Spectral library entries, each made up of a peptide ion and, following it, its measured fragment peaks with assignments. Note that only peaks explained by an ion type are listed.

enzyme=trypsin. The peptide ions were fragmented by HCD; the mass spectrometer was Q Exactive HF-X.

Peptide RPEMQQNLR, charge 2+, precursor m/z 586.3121
• (577.798 1000) = precursor-17^2
• (175.121 522) = y1
• (577.303 382) = precursor-18^2
• (1015.508 260) = y8
• (157.111 181) = y1-18
• (112.089 120) = immonium R-17
• (158.094 108) = y1-17
• (789.413 105) = y6
• (101.072 87) = immonium Q
• (254.165 74) = b2
• (383.206 73) = b3
• (884.417 71) = b7
• (508.258 69) = y8^2
Confidence: 99%

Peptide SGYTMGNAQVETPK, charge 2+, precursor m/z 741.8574
• (136.078 1000) = immonium Y
• (943.497 820) = y9
• (1074.537 393) = y10
• (244.169 375) = y2
• (1175.590 291) = y11
• (308.128 250) = b3
• (391.166 240) = b4-18
• (345.218 232) = y3
• (409.178 225) = b4
• (772.429 153) = y7
• (474.262 146) = y4
• (886.473 143) = y8
• (573.333 139) = y5
• (522.208 114) = b5-18
• (701.398 114) = y6
• (265.121 113) = internal YT
• (205.103 96) = internal TM-28
• (732.859 93) = precursor-18^2
• (147.114 77) = y1
• (129.104 68) = y1-18
• (456.248 52) = y4-18
• (247.111 50) = internal YT-18
• (226.158 49) = y2-18
• (233.099 46) = internal TM
• (660.828 46) = y12-18^2
• (381.183 45) = a4
• (322.143 43) = internal GYT
• (237.126 42) = internal YT-28
• (540.219 41) = b5
• (926.473 41) = y9-17
• (130.088 41) = y1-17
• (925.483 39) = y9-18
• (104.055 38) = immonium M
• (145.063 36) = b2
• (304.134 32) = internal GYT-18
• (782.320 32) = b8
Confidence: 99%

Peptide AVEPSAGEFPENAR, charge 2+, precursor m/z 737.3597
• (587.786 1000) = y11^2
• (1174.563 583) = y11
• (171.115 528) = b2
• (586.302 503) = y5
• (143.120 439) = a2
• (919.439 414) = y8
• (733.373 361) = y6
• (990.476 216) = y9
• (1077.509 180) = y10
• (185.095 119) = internal PS
• (442.199 104) = internal PSAGE
• (300.160 98) = b3
• (862.419 82) = y7
• (175.121 80) = y1
• (238.121 78) = internal PSA-18
• (256.132 62) = internal PSA
• (589.267 61) = internal PSAGEF
• (360.203 60) = y3
• (157.099 54) = internal PS-28
• (102.057 51) = immonium E
• (578.780 44) = y11-18^2
• (652.307 38) = y12^2
• (227.106 35) = internal EP
• (209.095 34) = internal EP-18
• (313.155 33) = internal PSAG
• (246.158 31) = y2
• (216.101 31) = internal SAG
• (539.256 31) = y10^2
• (345.145 30) = internal SAGE
• (167.084 30) = internal PS-18
Confidence: 99%

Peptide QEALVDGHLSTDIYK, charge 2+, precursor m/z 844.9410
• (836.428 1000) = precursor-17^2
• (835.934 532) = precursor-18^2
• (1148.573 442) = y10
• (329.150 387) = b3
• (310.180 357) = y2
• (1247.640 301) = y11
• (147.115 300) = y1
• (1033.549 282) = y9
• (258.112 250) = b2
• (425.210 214) = b4-17
• (726.383 193) = y6
• (129.104 185) = y1-18
• (423.266 176) = y3
• (136.077 168) = immonium Y
• (442.235 166) = b4
• (716.386 164) = y13^2
• (1249.591 151) = b12-17
• (839.462 147) = y7
• (130.088 116) = y1-17
• (312.122 112) = b3-17
• (1431.771 111) = y13
• (230.117 107) = a2
• (976.531 101) = y8
• (639.337 100) = y5
• (311.138 96) = b3-18
• (424.222 94) = b4-18
• (638.325 85) = b6-18
• (1229.635 84) = y11-18
• (240.101 79) = b2-18
• (681.351 78) = b13-18^2
• (680.868 74) = y12^2
• (101.072 70) = a1
• (201.126 69) = internal LS
• (538.294 69) = y4
Confidence: 99%